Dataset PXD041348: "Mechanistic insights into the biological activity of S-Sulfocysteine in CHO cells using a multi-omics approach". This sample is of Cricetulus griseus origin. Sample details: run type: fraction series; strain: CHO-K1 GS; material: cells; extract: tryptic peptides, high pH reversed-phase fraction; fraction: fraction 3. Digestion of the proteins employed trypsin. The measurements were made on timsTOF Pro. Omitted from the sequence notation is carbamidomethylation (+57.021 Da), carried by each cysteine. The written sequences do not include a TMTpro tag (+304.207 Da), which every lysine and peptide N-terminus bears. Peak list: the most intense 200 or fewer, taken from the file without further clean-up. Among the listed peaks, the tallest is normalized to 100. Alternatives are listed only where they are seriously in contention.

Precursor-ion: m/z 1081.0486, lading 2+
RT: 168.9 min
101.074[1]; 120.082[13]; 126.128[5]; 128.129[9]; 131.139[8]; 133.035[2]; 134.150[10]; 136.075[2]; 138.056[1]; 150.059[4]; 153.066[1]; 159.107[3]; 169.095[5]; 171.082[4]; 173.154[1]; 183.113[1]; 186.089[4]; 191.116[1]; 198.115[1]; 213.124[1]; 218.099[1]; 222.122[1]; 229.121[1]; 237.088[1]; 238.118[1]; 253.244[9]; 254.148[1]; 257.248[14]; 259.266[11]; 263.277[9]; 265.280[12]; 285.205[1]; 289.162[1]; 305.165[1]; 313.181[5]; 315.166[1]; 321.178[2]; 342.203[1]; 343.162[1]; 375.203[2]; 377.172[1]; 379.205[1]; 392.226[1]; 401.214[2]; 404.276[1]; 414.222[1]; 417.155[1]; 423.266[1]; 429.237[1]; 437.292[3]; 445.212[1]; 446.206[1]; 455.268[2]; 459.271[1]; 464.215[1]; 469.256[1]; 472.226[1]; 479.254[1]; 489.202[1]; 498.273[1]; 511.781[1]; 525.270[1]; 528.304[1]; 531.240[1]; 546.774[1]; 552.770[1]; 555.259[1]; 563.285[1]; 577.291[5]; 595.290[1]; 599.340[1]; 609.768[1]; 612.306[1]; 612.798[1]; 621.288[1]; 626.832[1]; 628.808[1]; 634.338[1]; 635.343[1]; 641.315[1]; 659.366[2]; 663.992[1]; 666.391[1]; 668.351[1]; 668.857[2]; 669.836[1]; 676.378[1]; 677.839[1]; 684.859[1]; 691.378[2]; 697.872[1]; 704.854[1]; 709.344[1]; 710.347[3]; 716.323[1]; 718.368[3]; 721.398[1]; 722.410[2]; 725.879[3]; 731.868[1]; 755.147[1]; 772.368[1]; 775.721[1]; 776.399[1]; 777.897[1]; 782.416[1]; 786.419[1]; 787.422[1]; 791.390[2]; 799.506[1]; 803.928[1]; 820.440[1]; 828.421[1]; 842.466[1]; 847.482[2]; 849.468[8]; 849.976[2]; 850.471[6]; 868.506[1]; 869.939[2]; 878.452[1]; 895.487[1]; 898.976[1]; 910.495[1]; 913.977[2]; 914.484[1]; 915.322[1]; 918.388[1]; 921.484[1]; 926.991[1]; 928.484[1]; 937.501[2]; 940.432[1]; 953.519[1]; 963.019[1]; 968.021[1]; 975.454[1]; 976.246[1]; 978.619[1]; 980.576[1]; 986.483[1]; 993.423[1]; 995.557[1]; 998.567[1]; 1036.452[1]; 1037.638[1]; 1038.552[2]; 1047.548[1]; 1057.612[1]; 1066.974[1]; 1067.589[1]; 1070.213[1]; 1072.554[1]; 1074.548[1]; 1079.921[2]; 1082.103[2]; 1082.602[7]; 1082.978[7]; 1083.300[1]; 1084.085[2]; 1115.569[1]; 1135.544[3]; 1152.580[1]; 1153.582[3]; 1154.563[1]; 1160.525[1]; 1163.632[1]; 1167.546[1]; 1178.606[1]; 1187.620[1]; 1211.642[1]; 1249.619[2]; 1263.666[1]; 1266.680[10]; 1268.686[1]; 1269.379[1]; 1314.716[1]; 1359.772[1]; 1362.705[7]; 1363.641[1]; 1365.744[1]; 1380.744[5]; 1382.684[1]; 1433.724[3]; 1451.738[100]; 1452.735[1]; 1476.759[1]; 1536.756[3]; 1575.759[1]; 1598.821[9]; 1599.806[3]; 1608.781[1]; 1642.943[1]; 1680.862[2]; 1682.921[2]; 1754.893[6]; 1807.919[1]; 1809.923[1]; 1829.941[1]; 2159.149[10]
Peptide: VNFGQSTDLNAFVGAVSM
Est. probability: 99%
Other possibilities: none
Theoretical neutral mass: 2160.0846 Da | Explained intensity: 44% | Cleavages seen: 12 of 17 | Source protein: Prenylcysteine oxidase 1 (Pcyox1, G3HXK8) | Residues: 223-240 | Order not fixed by the main ion series: N2-G4, Q5-S6, N10-A11, A15-V16
Fragment ions:
ion	m/z
F immonium	120.082
reporter ion	126.128
reporter ion	128.129
reporter ion	131.139
reporter ion	134.150
y1	150.059
y2	237.088
int(GAVS)	315.166
int(DLN)	343.162
int(AFVG)	375.203
b1	404.276
y5-18	446.206
y5	464.215
y6	563.285
y7	710.347
b4	722.410
b6	937.501
b7	1038.552
precursor-17^2	1072.554
b8-18	1135.544
b8	1153.582
b9-17	1249.619
b9	1266.680
b10-18	1362.705
b11-18	1433.724
b11	1451.738
b11 iso1	1452.735
b12	1598.821
b13-17	1680.862
b14	1754.893
b15-18	1807.919